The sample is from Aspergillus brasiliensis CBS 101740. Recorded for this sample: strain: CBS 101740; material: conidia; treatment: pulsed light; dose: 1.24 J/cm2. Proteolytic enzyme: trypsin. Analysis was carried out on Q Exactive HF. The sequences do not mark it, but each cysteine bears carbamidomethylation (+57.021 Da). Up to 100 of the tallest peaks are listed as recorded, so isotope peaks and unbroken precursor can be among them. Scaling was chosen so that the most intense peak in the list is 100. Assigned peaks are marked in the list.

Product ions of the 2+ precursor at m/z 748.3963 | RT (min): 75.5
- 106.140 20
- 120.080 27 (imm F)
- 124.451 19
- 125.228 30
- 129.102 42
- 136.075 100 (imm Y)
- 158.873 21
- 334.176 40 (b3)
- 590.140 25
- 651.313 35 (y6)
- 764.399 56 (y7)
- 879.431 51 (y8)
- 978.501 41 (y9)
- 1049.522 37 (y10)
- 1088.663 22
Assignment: GLYLAVDLGGTNFR (90%)
Modifications: none
Precursor mass error: -3.4 ppm
Bonds covered: 6 of 13
Protein's organism: Aspergillus brasiliensis
Order not fixed by the main ion series: G1-Y3, G9-R14